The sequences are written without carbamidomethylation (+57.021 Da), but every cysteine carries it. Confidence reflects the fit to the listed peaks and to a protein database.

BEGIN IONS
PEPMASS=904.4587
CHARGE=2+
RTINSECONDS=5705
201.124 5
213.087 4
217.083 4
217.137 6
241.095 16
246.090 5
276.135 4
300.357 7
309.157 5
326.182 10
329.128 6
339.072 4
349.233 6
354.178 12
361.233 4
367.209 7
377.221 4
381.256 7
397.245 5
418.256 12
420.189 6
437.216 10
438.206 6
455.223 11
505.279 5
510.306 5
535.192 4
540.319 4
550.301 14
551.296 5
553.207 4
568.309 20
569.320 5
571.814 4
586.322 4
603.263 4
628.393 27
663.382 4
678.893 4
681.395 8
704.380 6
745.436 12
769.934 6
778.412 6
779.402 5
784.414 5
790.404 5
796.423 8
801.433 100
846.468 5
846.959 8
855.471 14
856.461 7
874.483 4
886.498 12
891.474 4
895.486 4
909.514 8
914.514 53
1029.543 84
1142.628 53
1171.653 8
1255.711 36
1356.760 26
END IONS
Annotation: 381.26 = y_3 +SLR(+6.02) | 704.38 = y_6 +GHE | 801.43 = y_7 +P | 914.51 = y_8 +L | 1029.54 = y_9 +D | 1142.63 = y_10 +I | 571.81 = y_10 2+ | 1255.71 = y_11 +L | 1356.76 = y_12 +T | 339.07 = b_3 +GNS(+79.97) | 553.21 = b_5 +LT | 769.93 = y_14-H3PO4 2+ | 241.10 = b_3-H3PO4 | 354.18 = b_4-H3PO4 | 455.22 = b_5-H3PO4 | 535.19 = b_5-H2O | 568.31 = b_6-H3PO4 | 681.40 = b_7-H3PO4 | 796.42 = b_8-H3PO4 | 909.51 = b_9-H3PO4 | 855.47 = precursor-H3PO4 2+ | 201.12 = int(SL) | 217.08 = int(ES)
Interpretation: GNS(+79.97)LTLIDLPGHESLR(+6.02) (confident, 99%)
Modified residues: phosphorylation on S3 and a heavy SILAC label on R16
Chemical formula: C68[13C]6H125N22O28P
Mass error: +3.1 ppm
Share of listed intensity explained: 65%
Cleavages seen: 9 of 15
Protein: Signal recognition particle receptor subunit beta (SRPRB, Q9Y5M8)
Position in protein: 110-125
Organism: Homo sapiens
Observed mass: 1806.903 Da
Residues the ladder does not order: G1-S3, G11-E13, S14-R16

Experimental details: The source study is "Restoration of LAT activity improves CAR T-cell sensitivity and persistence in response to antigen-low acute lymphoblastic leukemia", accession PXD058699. Source organism: Homo sapiens. Experimental condition: strain: Jurkat (CD22BBz CAR clone) co-incubated with NALM6; material: cells; time: 15 min co-incubation; extract: phosphopeptides (TiO2 and Fe-NTA enrichment); fraction: high pH fraction 6. The protease here was trypsin. Acquisition: HCD on Q Exactive HF-X.